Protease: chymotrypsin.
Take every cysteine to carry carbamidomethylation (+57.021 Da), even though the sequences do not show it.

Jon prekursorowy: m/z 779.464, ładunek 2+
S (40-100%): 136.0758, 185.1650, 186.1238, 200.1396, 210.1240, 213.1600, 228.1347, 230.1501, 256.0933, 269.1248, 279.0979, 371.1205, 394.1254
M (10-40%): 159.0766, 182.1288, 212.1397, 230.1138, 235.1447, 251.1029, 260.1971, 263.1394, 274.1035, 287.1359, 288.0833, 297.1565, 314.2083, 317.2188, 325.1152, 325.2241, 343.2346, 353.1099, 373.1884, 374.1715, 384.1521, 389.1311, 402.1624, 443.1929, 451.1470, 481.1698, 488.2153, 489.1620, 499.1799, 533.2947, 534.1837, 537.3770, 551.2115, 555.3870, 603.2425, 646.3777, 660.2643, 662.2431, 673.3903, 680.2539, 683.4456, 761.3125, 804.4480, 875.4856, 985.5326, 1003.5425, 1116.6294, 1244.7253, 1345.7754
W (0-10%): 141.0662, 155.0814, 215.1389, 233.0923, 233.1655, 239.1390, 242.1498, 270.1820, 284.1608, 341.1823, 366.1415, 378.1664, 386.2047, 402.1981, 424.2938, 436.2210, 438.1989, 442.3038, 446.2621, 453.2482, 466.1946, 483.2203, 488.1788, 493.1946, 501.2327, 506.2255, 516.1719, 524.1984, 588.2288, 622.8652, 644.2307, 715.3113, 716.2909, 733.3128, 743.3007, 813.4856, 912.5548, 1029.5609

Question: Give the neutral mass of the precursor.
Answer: The m/z less the proton mass (1.00728), all multiplied by 2, is 1556.913 Da.

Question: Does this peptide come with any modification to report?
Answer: No.

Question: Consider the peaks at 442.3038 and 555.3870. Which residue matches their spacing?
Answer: The gap equals 113.0832 and corresponds to leucine or isoleucine (L/I), which has a residue mass of 113.0841.

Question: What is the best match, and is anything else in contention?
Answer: VITKIQAGTISEGKL
Estimated probability: 0.99

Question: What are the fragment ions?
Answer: 260.20 y2; 317.22 y3; 446.26 y4; 533.29 y5; 646.38 y6; 804.45 y8; 875.49 y9; 1003.54 y10; 1116.63 y11; 1244.73 y12; 622.87 y12^2+; 1345.78 y13; 673.39 y13^2+; 213.16 b2; 314.21 b3; 442.30 b4; 555.39 b5; 683.45 b6; 912.55 b9; 985.53 y10-H2O; 424.29 b4-H2O; 537.38 b5-H2O; 185.17 a2; 230.11 int AGT; 256.09 int SEG-H2O; 274.10 int SEG; 325.22 int ITK-H2O; 343.23 int ITK; 402.20 int SEGK

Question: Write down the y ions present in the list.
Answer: y2, y3, y4, y5, y6, y8, y9, y10, y11, y12 and y13.

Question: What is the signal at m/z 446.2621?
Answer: The ion y4 accounts for m/z 446.2621: the last 4 residues (EGKL), charge 1+.

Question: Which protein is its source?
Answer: PDZ domain-containing protein (smz-2, O02063), residues 28 to 42 (shared; other genes: 1).